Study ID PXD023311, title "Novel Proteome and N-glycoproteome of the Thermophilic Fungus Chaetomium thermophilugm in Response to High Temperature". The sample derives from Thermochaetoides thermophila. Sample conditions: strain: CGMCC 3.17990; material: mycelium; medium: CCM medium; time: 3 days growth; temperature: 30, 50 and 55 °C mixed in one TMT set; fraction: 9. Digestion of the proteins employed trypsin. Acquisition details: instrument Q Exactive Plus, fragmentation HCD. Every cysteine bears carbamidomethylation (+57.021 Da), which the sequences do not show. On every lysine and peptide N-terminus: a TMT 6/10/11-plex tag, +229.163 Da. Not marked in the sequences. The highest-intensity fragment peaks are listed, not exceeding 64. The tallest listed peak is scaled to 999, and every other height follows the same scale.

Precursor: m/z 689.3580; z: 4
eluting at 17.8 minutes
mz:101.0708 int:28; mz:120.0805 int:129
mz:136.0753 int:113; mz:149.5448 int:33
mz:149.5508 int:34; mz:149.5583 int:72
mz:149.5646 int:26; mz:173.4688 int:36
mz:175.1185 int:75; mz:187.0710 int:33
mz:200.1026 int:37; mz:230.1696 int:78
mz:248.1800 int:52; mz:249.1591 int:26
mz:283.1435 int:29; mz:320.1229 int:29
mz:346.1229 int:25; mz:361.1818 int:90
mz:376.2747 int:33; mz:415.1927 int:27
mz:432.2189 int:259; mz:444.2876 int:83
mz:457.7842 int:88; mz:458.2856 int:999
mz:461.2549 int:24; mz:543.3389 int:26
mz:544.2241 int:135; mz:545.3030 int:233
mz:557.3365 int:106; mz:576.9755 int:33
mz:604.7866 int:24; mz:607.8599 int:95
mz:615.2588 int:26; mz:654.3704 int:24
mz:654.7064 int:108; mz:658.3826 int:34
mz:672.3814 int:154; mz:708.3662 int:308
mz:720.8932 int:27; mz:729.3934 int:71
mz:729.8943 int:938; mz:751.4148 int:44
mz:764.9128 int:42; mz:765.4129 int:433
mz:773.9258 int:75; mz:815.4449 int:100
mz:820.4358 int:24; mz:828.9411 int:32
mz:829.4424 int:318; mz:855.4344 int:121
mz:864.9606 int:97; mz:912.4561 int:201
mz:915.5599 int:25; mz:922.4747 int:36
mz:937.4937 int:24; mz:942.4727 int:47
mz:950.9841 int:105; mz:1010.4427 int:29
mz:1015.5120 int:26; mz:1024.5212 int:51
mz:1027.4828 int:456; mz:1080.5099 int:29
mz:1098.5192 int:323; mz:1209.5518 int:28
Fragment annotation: 458.2856 [b5^2+]; 729.8943 [b10^2+]; 765.4129 [b11^2+]; 829.4424 [b12^2+]; 708.3662 [y6]; 432.2189 [y4]; 545.3030 [y5]; 912.4561 [y8]; 672.3814 [b9^2+]; 544.2241 [int(PTTED)]; 120.0805 [immonium F]; 855.4344 [y7]; 136.0753 [immonium Y]; 557.3365 [b7^2+]; 864.9606 [b13^2+]; 607.8599 [b8^2+]; 361.1818 [y3]; 230.1696 [cleaved tag]; 175.1185 [y1]; 200.1026 [int(AQ)]; 187.0710 [int(DA)]; 1080.5099 [y10-NH3]; 101.0708 [immonium Q]; 415.1927 [y4-NH3]; 720.8932 [b10-H2O^2+]; 615.2588 [int(PTTEDA)]; 1015.5120 [b16-NH3^2+]; 915.5599 [b5]; 346.1229 [int(TED)]; 461.2549 [b3]; 820.4358 [b12-H2O^2+]; 604.7866 [y11-NH3^2+]
Peptide: SSGPKPTTEDAQANGFYIAGER
ID confidence: 99%
Runners-up: nothing close
Chemical formula: C114[13C]8H190N30[15N]2O40
Explained intensity: 70%
Bond coverage: 16 of 21
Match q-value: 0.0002
Measured neutral mass: 2753.403 Da
Stretches of unproven order: S1-G3, P4-K5, P6-T7, G20-E21